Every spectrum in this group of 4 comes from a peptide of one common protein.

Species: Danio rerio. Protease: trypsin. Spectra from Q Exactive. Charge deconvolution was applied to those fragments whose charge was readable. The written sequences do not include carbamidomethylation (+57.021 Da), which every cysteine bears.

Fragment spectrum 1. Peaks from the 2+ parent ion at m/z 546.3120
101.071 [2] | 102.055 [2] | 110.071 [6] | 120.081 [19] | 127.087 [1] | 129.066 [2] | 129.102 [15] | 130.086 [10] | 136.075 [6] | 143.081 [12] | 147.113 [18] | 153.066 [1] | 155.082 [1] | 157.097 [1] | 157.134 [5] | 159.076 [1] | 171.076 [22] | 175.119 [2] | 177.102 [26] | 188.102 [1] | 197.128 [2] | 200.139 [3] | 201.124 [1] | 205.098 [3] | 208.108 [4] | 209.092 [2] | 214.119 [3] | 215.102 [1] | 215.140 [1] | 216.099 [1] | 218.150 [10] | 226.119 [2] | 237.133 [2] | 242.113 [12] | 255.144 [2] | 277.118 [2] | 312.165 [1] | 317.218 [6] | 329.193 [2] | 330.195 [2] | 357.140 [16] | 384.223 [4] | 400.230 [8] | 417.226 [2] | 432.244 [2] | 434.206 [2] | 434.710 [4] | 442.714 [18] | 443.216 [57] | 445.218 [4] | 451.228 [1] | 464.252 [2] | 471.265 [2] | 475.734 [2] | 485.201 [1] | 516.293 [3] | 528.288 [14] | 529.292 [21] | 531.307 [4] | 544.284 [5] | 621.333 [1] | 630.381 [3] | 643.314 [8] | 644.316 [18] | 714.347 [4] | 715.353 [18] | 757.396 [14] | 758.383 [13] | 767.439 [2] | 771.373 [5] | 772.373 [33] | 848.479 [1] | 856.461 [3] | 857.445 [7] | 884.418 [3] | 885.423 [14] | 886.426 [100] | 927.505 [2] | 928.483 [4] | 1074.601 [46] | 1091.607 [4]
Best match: QPVHVVDVAK
Reliability: very high
Annotation:
147.113  y1
129.102  y1-H2O
757.396  b7-H2O
758.383  b7-NH3
130.086  y1-NH3
218.150  y2
857.445  b8-NH3
110.071  imm H
317.218  y3
544.284  b5-NH3
445.218  b4-NH3
208.108  b2-H2O
531.307  y5
384.223  y7^2+
928.483  b9-NH3
630.381  y6
200.139  y2-H2O
856.461  b8-H2O
432.244  y4
209.092  b2-NH3
767.439  y7
464.252  b9-H2O^2+
226.119  b2
927.505  b9-H2O
101.071  a1
201.124  y2-NH3

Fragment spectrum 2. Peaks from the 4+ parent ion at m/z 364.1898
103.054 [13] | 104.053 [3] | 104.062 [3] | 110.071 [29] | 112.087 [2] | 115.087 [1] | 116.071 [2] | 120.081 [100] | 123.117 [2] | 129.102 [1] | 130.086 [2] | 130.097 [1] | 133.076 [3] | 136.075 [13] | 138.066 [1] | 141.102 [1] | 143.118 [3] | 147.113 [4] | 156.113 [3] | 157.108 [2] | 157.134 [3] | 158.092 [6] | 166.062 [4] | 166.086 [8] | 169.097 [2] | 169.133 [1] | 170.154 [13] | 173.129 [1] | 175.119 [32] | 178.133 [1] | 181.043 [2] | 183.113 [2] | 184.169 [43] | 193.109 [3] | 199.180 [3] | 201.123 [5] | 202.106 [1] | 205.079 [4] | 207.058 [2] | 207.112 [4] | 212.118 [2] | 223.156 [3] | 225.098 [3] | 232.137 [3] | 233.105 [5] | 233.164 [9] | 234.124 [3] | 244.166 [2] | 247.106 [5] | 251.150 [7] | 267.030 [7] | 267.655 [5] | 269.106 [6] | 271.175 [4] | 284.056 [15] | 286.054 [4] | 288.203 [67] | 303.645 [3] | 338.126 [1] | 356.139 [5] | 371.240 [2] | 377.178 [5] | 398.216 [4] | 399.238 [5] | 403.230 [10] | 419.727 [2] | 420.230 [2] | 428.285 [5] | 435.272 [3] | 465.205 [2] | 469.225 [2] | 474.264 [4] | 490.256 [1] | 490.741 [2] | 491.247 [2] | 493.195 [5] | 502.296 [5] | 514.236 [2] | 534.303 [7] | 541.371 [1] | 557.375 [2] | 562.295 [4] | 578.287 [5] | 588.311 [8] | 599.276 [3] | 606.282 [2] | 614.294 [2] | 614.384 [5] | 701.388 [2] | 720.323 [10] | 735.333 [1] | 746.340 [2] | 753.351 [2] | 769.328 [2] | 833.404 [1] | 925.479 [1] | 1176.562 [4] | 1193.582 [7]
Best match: FIHMSHLNADIR
Reliability: very high
Annotation:
120.081  imm F
288.203  y2
175.119  y1
110.071  imm H
403.230  y3
233.164  a2
588.311  y5
251.150  int(IH)
1193.582  y10
158.092  y1-NH3
269.106  int(HM)
377.178  b6^2+
493.195  int(HMSH)
356.139  int(HMS)
1176.562  y10-NH3
398.216  b3
474.264  y4
271.175  y2-NH3
225.098  int(SH)
223.156  int(IH-CO)
104.053  imm M
701.388  y6
112.087  imm R-NH3
419.727  y7^2+
753.351  b6
490.741  b8^2+
469.225  int(IHMS)
157.108  y1-H2O
735.333  b6-H2O
338.126  int(HMS-H2O)
925.479  y8

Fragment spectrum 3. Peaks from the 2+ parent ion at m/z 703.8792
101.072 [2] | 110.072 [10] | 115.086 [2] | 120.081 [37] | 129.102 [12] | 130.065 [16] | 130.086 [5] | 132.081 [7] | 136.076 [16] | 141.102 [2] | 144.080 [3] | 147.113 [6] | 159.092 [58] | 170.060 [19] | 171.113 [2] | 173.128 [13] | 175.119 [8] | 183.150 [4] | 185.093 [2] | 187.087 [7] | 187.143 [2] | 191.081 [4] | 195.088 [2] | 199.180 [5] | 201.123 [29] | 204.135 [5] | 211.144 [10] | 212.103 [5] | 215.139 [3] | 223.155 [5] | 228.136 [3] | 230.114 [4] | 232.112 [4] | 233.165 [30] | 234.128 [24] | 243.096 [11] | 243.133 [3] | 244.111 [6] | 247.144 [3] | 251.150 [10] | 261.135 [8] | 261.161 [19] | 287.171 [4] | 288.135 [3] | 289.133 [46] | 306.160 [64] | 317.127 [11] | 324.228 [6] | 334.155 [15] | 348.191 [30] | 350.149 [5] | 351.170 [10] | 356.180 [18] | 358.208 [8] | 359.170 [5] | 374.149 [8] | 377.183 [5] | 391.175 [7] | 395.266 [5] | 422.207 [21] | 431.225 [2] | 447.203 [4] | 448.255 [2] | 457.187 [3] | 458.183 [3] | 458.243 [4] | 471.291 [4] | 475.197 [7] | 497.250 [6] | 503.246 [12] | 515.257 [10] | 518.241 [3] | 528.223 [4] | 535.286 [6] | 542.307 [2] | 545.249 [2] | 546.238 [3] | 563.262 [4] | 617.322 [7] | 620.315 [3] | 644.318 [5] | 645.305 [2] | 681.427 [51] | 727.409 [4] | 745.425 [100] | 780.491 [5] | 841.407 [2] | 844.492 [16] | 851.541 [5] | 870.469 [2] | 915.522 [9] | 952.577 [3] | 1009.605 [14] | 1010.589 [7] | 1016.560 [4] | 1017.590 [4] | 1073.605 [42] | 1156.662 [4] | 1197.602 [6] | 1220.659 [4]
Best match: WFGTAVPLIAM(ox)GK
Reliability: very high
Annotation:
745.425  y7
306.160  a2
159.092  imm W
681.427  y7-CH4SO
1073.605  y11
120.081  imm F
422.207  y4
844.492  y8
334.155  b2
1009.605  y11-CH4SO
129.102  y1-H2O
351.170  y3
915.522  y9
358.208  y4-CH4SO
391.175  b3
535.286  y5
147.113  y1
324.228  int(PLI)
395.266  int(PLIA)
212.103  int(GTA-H2O)
204.135  y2
377.183  int(FGTA)
130.086  y1-NH3
644.318  b6-H2O
287.171  y3-CH4SO
563.262  b5
1220.659  y12
471.291  y5-CH4SO
230.114  int(GTA)
952.577  y10-CH4SO
545.249  b5-H2O

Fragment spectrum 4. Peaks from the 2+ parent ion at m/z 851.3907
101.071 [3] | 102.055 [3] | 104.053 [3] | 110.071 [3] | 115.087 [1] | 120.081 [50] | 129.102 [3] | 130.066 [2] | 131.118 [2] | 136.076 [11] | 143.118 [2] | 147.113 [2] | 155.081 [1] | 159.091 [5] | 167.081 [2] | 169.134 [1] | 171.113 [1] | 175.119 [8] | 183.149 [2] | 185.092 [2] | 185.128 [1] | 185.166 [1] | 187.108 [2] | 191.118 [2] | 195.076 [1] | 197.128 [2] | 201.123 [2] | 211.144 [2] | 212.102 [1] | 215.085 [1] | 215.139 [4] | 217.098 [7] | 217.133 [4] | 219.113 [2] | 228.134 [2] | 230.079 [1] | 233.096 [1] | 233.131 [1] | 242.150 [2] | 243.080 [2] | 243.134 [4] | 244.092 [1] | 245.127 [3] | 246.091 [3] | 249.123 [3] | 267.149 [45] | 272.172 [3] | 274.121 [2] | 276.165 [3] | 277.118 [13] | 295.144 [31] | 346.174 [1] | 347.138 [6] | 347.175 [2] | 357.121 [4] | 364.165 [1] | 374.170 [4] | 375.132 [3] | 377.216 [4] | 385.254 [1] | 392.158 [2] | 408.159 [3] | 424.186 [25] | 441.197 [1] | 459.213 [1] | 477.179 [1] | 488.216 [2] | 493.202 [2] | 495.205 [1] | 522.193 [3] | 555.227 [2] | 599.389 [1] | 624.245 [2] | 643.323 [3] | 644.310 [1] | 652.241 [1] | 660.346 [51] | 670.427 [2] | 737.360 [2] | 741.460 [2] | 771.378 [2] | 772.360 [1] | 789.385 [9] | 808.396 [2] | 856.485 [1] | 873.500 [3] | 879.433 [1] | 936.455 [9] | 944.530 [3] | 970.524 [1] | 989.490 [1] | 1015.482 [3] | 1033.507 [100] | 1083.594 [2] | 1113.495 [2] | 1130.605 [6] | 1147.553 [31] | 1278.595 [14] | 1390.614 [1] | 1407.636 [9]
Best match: FFEMNPFEPWTTR
Reliability: very high
Annotation:
1033.507  y8
660.346  y5
120.081  imm F
267.149  a2
295.144  b2
1147.553  y9
424.186  b3
1278.595  y10
277.118  int(FE)
1407.636  y11
789.385  y6
936.455  y7
175.119  y1
159.091  imm W
357.121  int(EMN-H2O)
374.170  int(PFE)
217.133  int(PF-CO)
377.216  y3
643.323  y5-NH3
245.127  int(PF)
104.053  imm M
375.132  int(EMN)
246.091  int(MN)
102.055  imm E
408.159  int(FEM)
249.123  int(FE-CO)
276.165  y2
555.227  b4
771.378  y6-H2O
488.216  int(NPFE)
212.102  int(NP)
652.241  b5-NH3
772.360  y6-NH3
1390.614  y11-NH3

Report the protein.
NADH dehydrogenase [ubiquinone] 1 alpha subcomplex subunit 9, mitochondrial (ndufa9a, A8E515).

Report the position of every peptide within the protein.
FIHMSHLNADIR (166-177), WFGTAVPLIAMGK (224-236), QPVHVVDVAK (241-250), FFEMNPFEPWTTR (307-319).

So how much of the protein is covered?
13% of the protein: 48 of 380 residues.